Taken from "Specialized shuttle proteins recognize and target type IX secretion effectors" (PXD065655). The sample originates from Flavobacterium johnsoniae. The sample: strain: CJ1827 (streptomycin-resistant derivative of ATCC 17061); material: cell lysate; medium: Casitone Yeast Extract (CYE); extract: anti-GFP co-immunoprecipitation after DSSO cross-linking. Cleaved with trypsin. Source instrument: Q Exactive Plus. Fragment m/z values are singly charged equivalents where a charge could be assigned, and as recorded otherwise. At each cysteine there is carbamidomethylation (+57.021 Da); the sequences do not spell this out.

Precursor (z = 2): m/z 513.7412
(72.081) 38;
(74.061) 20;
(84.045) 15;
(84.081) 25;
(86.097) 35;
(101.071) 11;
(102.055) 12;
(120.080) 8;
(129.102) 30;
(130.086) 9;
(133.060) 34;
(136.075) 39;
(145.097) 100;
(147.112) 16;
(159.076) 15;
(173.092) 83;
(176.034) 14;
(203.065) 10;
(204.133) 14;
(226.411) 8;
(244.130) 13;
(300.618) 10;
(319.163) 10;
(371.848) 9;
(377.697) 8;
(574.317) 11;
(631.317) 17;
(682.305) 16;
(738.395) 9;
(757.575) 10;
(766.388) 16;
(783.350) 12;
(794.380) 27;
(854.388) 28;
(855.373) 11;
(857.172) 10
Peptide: TAATTDFDGK
Match probability: 0.99
Modifications: none
Chemical formula: C43H67N11O18
Precursor mass error: +1.3 ppm
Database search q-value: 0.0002
Protein: Ca-activated chloride channel family protein (SAMN05444388_102617, A0A1M5JNH1)
Position in protein: 50-59
Protein's organism: Flavobacterium johnsoniae
Marked peaks:
* 145.097 = a_2+
* 173.092 = b_2+
* 129.102 = y_1-H2O+
* 854.388 = y_8+
* 84.081 = imm(K-NH3)
* 74.061 = a_1+
* 682.305 = y_6+
* 147.112 = y_1+
* 204.133 = y_2+
* 244.130 = b_3+
* 783.350 = y_7+
* 319.163 = y_3+
* 130.086 = y_1-NH3+
* 120.080 = imm(F)